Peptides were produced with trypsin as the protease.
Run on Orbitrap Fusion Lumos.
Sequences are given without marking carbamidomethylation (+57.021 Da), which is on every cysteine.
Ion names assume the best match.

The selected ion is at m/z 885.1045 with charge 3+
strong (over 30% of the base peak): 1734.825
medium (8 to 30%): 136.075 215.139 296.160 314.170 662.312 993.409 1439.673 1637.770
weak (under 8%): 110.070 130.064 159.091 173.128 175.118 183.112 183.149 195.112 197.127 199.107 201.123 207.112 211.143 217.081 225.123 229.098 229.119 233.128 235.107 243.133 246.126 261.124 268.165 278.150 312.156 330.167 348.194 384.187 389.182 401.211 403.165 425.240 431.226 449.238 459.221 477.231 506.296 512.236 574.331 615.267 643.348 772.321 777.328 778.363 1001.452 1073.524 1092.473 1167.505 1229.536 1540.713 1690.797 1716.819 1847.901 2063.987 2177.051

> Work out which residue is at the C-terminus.
It is arginine (R).

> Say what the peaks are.
y1 +R: 175.118
y3 +PE: 401.211
y6 +SSS: 662.312
y7 +D: 777.328
y9 +SE: 993.409
y10 +V: 1092.473
y11 +H: 1229.536
y11^2: 615.267
y13 +PL: 1439.673
y14 +T: 1540.713
y15 +P: 1637.770
y16 +P: 1734.825
y17 +L: 1847.901
y19 +SE: 2063.987
y20 +L: 2177.051
b2 +EL: 243.133
b3 +A: 314.170
b4 +Y: 477.231
y3-NH3: 384.187
y16-H2O: 1716.819
b2-H2O: 225.123
b3-H2O: 296.160
b4-H2O: 459.221
a2: 215.139
a4: 449.238
LS-CO internal: 173.128
LS-H2O internal: 183.112
LP-CO internal: 183.149
PP internal: 195.112
PT internal: 199.107
LS internal: 201.123
AY-CO internal: 207.112
LP internal: 211.143
SE internal: 217.081
AY internal: 235.107
LSE-H2O internal: 312.156
LSE internal: 330.167
PPTPL internal: 506.296
imm. H: 110.070
imm. Y: 136.075

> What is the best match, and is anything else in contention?
ELAYLSELPPTPLHVSEDSSSPER
How sure: 99%
Competing matches: nothing close

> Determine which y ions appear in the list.
y1, y3, y6, y7, y9, y10, y11, y13, y14, y15, y16, y17, y19 and y20.

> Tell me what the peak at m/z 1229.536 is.
The ion at m/z 1229.536 is y11, corresponding to the last 11 residues (HVSEDSSSPER), charge 1+.